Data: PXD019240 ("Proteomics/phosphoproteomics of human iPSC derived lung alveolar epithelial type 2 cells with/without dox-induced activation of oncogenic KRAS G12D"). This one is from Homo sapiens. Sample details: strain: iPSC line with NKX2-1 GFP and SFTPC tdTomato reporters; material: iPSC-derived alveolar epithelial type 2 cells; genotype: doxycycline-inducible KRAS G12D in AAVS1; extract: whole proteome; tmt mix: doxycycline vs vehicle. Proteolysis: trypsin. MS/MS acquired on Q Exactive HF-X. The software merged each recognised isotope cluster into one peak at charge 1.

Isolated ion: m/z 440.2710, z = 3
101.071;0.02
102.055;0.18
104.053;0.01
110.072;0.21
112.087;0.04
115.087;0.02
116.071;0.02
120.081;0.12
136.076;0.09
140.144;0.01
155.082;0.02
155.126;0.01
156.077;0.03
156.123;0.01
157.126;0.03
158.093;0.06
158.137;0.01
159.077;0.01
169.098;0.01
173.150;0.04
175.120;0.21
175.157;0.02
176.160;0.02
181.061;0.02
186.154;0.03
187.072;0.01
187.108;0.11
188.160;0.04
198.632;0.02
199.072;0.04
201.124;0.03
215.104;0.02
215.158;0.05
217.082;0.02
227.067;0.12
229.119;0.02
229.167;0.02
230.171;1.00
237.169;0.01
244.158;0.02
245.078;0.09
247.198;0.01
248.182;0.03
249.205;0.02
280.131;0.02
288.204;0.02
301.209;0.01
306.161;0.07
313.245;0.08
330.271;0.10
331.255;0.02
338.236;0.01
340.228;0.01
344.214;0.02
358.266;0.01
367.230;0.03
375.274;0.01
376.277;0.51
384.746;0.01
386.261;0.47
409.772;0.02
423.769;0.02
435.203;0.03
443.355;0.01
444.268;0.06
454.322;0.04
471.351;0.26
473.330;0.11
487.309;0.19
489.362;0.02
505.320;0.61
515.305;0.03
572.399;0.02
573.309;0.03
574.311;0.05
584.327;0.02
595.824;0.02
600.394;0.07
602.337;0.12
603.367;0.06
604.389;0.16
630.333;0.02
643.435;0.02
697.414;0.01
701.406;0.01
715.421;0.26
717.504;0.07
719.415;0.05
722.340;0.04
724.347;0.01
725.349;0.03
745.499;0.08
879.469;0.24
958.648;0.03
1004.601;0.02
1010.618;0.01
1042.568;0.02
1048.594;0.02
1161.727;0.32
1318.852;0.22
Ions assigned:
376.277	y1
505.320	y2
604.389	y3
719.415	y4
603.367	y6²⁺
471.351	b2
600.394	b3
715.421	b4
358.266	y1-H2O
487.309	y2-H2O
244.158	y2-H2O²⁺
701.406	y4-H2O
454.322	b2-NH3
697.414	b4-H2O
443.355	a2
572.399	a3
584.327	K(tmt)ED-H2O internal
602.337	K(tmt)ED internal
102.055	Imm-E
230.171	intact tag
Peptide: LK(tmt)EDVEK(tmt) - firm
Molecular formula: C53[13C]8H105N11[15N]2O18; Mass error: +0.2 ppm; Matched intensity: 46%; Bonds covered: 6 of 6; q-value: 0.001; Measured neutral mass: 1317.791 Da